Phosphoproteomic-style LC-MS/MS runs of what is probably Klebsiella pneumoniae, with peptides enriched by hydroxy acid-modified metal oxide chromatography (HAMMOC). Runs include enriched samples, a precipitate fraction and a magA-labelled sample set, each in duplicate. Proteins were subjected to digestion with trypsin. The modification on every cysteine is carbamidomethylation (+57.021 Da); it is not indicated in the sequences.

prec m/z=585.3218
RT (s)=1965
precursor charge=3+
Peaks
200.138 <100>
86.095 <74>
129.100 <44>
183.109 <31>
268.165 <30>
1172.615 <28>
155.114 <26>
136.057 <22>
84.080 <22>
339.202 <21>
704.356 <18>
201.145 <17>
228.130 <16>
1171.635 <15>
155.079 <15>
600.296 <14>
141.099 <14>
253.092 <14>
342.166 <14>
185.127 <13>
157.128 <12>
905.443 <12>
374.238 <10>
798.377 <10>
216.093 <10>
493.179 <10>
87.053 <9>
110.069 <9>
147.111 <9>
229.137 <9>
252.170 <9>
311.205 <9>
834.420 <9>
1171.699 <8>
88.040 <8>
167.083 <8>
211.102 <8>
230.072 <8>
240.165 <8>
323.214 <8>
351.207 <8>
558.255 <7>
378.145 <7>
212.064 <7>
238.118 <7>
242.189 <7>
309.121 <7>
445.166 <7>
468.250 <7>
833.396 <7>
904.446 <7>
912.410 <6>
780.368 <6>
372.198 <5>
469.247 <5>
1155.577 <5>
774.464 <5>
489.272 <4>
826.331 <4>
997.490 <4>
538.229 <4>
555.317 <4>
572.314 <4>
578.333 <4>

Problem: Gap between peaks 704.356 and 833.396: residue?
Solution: The residue mass of glutamate (E) is 129.043, which matches the gap of 129.040.

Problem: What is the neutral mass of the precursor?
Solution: 1752.944 Da; that is (m/z − 1.00728) times 3.

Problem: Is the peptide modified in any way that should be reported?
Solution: No, none.

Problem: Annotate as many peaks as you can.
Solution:
- 84.080: immonium K-17
- 86.095: immonium L/I
- 87.053: a1
- 88.040: immonium D
- 129.100: y1-18
- 147.111: y1
- 200.138: a2
- 211.102: b2-17
- 228.130: b2
- 242.189: y2-18
- 268.165: int. PGL
- 339.202: int. PGLA
- 342.166: b3
- 374.238: y3
- 445.166: int. SQDN
- 468.250: int. PGLAE
- 489.272: y4
- 600.296: y5-17
- 704.356: y6
- 833.396: y7
- 904.446: y8
- 1171.635: y11

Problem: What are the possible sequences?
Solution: NINIKPGLAESQDNIK
Confidence: 99%